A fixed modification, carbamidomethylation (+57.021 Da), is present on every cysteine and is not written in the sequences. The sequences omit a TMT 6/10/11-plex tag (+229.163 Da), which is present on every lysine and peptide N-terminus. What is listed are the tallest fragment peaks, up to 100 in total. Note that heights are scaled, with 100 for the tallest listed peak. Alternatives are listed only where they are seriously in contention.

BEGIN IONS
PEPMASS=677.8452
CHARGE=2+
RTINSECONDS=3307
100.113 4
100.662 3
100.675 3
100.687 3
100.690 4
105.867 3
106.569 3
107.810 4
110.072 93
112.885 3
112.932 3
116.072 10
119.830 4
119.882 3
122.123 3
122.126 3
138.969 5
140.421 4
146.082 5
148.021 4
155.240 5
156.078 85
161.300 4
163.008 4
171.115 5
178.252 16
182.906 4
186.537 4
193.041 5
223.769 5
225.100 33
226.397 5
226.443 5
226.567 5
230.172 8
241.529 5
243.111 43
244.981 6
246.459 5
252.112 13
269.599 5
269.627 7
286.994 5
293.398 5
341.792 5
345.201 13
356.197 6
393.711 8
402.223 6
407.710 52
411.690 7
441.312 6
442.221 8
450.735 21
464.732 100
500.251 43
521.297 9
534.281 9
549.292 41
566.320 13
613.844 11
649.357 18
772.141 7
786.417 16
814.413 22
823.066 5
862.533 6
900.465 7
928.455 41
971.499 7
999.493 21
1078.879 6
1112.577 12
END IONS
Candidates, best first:
* DGFQHNALSH (confidence 99%)
Modified residues: only the fixed ones; Molecular formula: C56[13C]4H88N17[15N]O18; Calculated mass: 1353.6629 Da; Mass error: +9.6 ppm; Matched intensity: 68%; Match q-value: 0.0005; Peptide ends: one end was not made by the enzyme; Residues whose order the peaks leave open: Q4-H5
Peak identities:
110.072 imm H
156.078 y1
225.100 y2-18
230.172 whole tag
243.111 y2
252.112 internal HN
345.201 b1
356.197 y3
402.223 b2
407.710 b5^2+
464.732 b6^2+
500.251 b7^2+
521.297 a3
549.292 b3
786.417 a5
814.413 b5
900.465 a6
928.455 b6
971.499 a7
999.493 b7
1112.577 b8

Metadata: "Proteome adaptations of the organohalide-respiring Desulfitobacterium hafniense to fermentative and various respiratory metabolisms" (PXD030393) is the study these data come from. Source organism: Desulfitobacterium hafniense DCB-2. The sample: strain: DCB-2; material: cells; extract: OFF-Gel peptide fraction; fraction: 08. Cleaved with trypsin. Fragmentation: HCD; instrument: Orbitrap Fusion Lumos.